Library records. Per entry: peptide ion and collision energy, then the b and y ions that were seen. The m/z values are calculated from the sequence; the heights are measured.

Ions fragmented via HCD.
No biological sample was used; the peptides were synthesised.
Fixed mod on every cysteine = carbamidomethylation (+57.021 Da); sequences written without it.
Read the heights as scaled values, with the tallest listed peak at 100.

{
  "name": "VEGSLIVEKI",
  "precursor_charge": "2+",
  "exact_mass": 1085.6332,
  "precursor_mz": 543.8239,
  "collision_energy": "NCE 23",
  "mz_array": [132.102,229.118,260.197,286.140,373.172,389.239,478.277,486.256,488.308,494.290,599.340,601.392,698.408,714.476,801.508,858.529,955.546,987.572],
  "intensity_array": [6,57,10,5,3,7,6,5,16,3,9,14,3,6,5,100,6,26],
  "ann": ["y(1)","b(2)","y(2)","b(3)","b(4)","y(3)","b(9)++","b(5)","y(4)","y(9)++","b(6)","y(5)","b(7)","y(6)","y(7)","y(8)","b(9)","y(9)"]
}

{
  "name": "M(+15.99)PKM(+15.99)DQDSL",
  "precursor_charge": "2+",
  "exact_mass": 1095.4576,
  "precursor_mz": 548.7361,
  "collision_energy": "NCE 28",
  "mz_array": [132.102,219.134,245.095,318.130,334.161,373.190,382.159,439.673,462.219,483.189,520.226,635.253,724.282,763.311,852.377,878.338,949.430,965.370],
  "intensity_array": [48,100,8,5,12,9,12,91,7,78,5,23,4,41,9,78,12,33],
  "ann": ["y(1)","y(2)","b(2)","b(5)++","y(3)","b(3)","b(6)++","b(7)++","y(4)","b(8)++","b(4)","b(5)","y(6)","b(6)","y(7)","b(7)","y(8)","b(8)"]
}

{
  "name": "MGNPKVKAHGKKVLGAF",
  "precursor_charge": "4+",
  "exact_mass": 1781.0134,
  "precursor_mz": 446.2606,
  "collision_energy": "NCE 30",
  "mz_array": [166.086,189.069,237.123,294.145,303.112,407.229,410.258,418.928,459.271,461.626,478.787,482.263,493.977,496.966,514.306,515.973,531.991,539.652,550.998,578.353,627.888,634.392,688.403,691.935,740.462,744.945,819.509,956.568],
  "intensity_array": [75,5,11,1,3,1,3,1,1,1,3,3,50,2,7,3,7,21,100,4,15,2,1,6,23,2,3,2],
  "ann": ["y(1)","b(2)","y(2)","y(3)","b(3)","y(4)","y(8)++","y(12)+++","b(13)+++","y(13)+++","y(9)++","b(9)++","y(14)+++","b(14)+++","y(10)++","b(15)+++","y(15)+++","b(16)+++","y(16)+++","y(11)++","y(12)++","y(6)","b(13)++","y(13)++","y(14)++","b(14)++","y(8)","y(9)"]
}

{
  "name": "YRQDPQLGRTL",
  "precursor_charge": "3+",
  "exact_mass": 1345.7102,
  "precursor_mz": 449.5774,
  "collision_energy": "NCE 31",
  "mz_array": [132.102,280.182,282.132,320.172,330.659,392.737,446.272,448.230,559.356,563.257,660.310,687.415,788.369],
  "intensity_array": [31,4,20,9,8,7,70,8,73,100,8,14,21],
  "ann": ["y(1)","y(5)++","b(4)++","b(2)","b(5)++","y(7)++","y(4)","b(3)","y(5)","b(4)","b(5)","y(6)","b(6)"]
}

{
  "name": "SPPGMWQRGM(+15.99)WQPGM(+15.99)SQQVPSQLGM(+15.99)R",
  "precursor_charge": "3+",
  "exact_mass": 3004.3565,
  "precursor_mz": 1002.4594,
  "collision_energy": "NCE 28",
  "mz_array": [175.119,185.092,282.145,339.166,379.176,402.705,470.207,492.260,572.755,620.318,656.286,665.795,707.350,729.824,774.369,778.350,804.403,838.398,880.379,903.472,923.895,931.438,940.446,987.924,997.467,1031.530,1051.953,1101.488,1111.517,1144.503,1159.589,1246.621,1268.586,1330.582,1334.106,1362.617,1411.143,1458.641,1547.730],
  "intensity_array": [3,21,3,2,8,5,4,5,2,2,3,2,4,12,36,2,100,3,7,20,3,4,3,4,5,12,8,15,2,4,6,12,4,9,2,3,14,29,9],
  "ann": ["y(1)","b(2)","b(3)","b(4)","y(3)","y(7)++","b(5)","y(4)","b(10)++","y(5)","b(6)","b(11)++","y(6)","b(12)++","y(14)++","b(13)++","y(7)","y(15)++","b(15)++","y(8)","b(16)++","y(16)++","b(8)","b(17)++","b(9)","y(9)","b(18)++","b(19)++","y(19)++","b(10)","y(10)","y(11)","y(21)++","b(11)","y(22)++","y(23)++","y(24)++","b(12)","y(14)"]
}

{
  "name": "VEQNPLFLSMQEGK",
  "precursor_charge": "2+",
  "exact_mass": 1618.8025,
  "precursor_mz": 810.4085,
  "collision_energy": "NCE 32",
  "mz_array": [147.113,204.134,229.118,357.177,471.220,575.302,592.276,632.324,679.308,681.357,696.353,792.392,828.425,939.460,1149.597,1263.640,1391.699],
  "intensity_array": [9,14,36,25,16,6,20,2,66,2,2,49,3,49,100,22,4],
  "ann": ["y(1)","y(2)","b(2)","b(3)","b(4)","y(10)++","y(5)","y(11)++","y(6)","b(6)","y(12)++","y(7)","b(7)","y(8)","y(10)","y(11)","y(12)"]
}

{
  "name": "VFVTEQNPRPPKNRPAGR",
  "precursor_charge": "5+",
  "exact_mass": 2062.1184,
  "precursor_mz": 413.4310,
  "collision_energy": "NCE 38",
  "mz_array": [175.119,247.144,335.691,400.230,415.914,448.265,453.929,496.615,496.791,539.629,573.312,606.334],
  "intensity_array": [51,36,7,53,63,37,24,34,82,43,100,19],
  "ann": ["y(1)","b(2)","y(6)++","y(4)","y(11)+++","y(8)++","y(12)+++","y(13)+++","y(9)++","y(14)+++","y(15)+++","y(16)+++"]
}

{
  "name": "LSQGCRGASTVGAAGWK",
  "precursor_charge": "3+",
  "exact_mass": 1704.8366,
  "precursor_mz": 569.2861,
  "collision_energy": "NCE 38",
  "mz_array": [147.113,201.123,333.192,390.214,459.217,461.251,509.740,532.288,580.812,589.309,660.828,688.378,689.338,753.368,759.357,789.425,796.884,830.394,876.457,917.426,1018.473,1174.563],
  "intensity_array": [69,32,54,73,2,52,1,17,2,100,5,25,51,29,2,9,56,6,9,14,13,10],
  "ann": ["y(1)","b(2)","y(2)","y(3)","b(9)++","y(4)","b(10)++","y(5)","y(12)++","y(6)","y(13)++","y(7)","y(14)++","y(15)++","b(7)","y(8)","y(16)++","b(8)","y(9)","b(9)","b(10)","b(12)"]
}

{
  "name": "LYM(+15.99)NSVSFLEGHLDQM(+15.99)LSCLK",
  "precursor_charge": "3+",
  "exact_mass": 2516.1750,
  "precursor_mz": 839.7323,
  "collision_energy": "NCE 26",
  "mz_array": [147.113,277.155,424.190,538.233,625.265,630.807,659.318,723.839,780.381,853.916,897.432,946.966,990.482,1047.503,1121.021],
  "intensity_array": [7,26,16,6,5,4,19,6,8,25,80,58,42,88,100],
  "ann": ["y(1)","b(2)","b(3)","b(4)","b(5)","y(10)++","y(11)++","y(12)++","y(13)++","y(14)++","y(15)++","y(16)++","y(17)++","y(18)++","y(19)++"]
}

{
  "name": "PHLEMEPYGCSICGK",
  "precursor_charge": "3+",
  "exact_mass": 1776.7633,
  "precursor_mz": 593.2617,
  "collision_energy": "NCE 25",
  "mz_array": [147.113,204.134,235.119,348.203,362.659,364.165,369.168,391.170,417.694,477.246,477.249,499.226,521.228,527.737,564.281,607.752,608.286,651.268,651.270,724.312,737.329,781.333,787.825,834.381,944.396,997.445,1041.449,1054.466],
  "intensity_array": [1,9,10,5,10,14,13,10,59,24,24,5,99,7,33,4,24,1,1,28,100,100,1,10,22,10,21,6],
  "ann": ["y(1)","y(2)","b(2)","b(3)","y(6)++","y(3)","b(6)++","y(7)++","b(7)++","b(4)","y(4)","b(8)++","y(9)++","b(9)++","y(5)","b(10)++","b(5)","b(11)++","y(11)++","y(6)","b(6)","y(7)","b(13)++","b(7)","y(8)","b(8)","y(9)","b(9)"]
}

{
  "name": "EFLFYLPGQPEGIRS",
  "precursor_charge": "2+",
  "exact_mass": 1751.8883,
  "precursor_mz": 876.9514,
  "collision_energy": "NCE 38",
  "mz_array": [262.151,277.118,375.235,390.202,432.257,470.746,527.288,537.271,561.299,658.352,700.334,786.410,843.432,940.485,1053.569,1216.632,1363.700,1476.785],
  "intensity_array": [3,53,1,26,17,2,1,4,1,18,1,2,6,100,19,17,9,1],
  "ann": ["y(2)","b(2)","y(3)","b(3)","y(4)","y(9)++","y(10)++","b(4)","y(5)","y(6)","b(5)","y(7)","y(8)","y(9)","y(10)","y(11)","y(12)","y(13)"]
}